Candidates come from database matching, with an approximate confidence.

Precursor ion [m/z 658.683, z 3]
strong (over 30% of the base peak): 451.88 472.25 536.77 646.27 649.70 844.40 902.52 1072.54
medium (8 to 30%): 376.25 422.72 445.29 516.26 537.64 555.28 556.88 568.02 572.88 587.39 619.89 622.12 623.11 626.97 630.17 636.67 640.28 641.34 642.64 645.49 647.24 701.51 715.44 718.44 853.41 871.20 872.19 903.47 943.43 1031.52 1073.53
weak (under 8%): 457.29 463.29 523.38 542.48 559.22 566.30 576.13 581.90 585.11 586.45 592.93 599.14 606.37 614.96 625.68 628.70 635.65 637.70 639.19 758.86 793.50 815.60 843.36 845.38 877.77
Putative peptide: [+229.1629]-GAVEEEVEPSYPILGR - very strong
Theoretical neutral mass: 1973.0309 Da
Intensity explained: 57%
Backbone bonds with an ion: 10 of 15
Precursor neutral mass: 1973.027 Da
Peak labels: 555.28: y5+; 718.44: y6+; 902.52: y8+; 451.88: y8++; 1031.52: y9+; 516.26: y9++; 630.17: y11++; 457.29: b3+; 586.45: b4+; 715.44: b5+; 943.43: b7+; 472.25: b7++; 1072.54: b8+; 536.77: b8++; 628.70: b10++; 758.86: b12++; 815.60: b13++; 872.19: b14++; 619.89: b10-H2O++; 844.40: b6+ or y15++; 903.47: y8+ 13C; 1073.53: b8+ 13C

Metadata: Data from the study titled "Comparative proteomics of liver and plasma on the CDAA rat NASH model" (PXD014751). Species of origin: Rattus norvegicus. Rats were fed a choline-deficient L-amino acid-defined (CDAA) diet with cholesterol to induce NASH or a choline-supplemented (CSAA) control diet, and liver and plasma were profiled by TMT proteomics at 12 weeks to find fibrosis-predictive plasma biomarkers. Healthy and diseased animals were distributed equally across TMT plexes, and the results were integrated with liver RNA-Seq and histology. Experimental condition: strain: Han Wistar (RjHan:WI); time: 12 weeks on diet; diet: CDAA and CSAA animals mixed in one TMT plex. The proteins were cleaved with trypsin. Which instrument and fragmentation? Orbitrap Fusion Lumos and CID. Expect fragment mass errors of up to 0.5 m/z.